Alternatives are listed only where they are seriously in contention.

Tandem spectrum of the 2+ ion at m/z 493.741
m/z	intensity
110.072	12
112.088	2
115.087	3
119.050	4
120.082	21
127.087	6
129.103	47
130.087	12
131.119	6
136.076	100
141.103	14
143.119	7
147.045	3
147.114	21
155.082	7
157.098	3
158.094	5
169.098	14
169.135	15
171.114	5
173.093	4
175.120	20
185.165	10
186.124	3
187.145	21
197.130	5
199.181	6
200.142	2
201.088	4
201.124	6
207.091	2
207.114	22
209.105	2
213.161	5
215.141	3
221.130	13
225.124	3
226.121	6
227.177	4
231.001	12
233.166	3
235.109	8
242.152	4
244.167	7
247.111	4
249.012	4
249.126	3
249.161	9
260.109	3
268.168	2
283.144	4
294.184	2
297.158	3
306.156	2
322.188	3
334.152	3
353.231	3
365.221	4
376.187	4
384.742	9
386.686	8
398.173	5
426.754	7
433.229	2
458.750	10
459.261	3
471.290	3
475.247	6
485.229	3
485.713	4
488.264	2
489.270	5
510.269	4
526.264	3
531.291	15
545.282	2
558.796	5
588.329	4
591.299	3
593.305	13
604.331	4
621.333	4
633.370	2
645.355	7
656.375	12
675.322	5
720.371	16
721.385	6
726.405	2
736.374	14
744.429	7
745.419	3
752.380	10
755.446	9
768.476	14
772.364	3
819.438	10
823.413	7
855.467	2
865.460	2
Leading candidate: YAMQQAFK (0.99)
Formula: C45H67N11O12S; Monoisotopic mass: 985.4691 Da; Explained intensity: 33%; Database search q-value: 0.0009; Residues whose order the peaks leave open: none
Peak identities: 120.08 = imm. F, 129.10 = y1-H2O, 130.09 = y1-NH3, 136.08 = imm. Y, 147.11 = y1, 207.11 = a2, 235.11 = b2, 294.18 = y2, 365.22 = y3, 485.23 = p-NH3++, 621.33 = y5, 752.38 = y6, 823.41 = y7

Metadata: The protein sample was treated with trypsin for digestion. For these spectra the fragmentation method was HCD.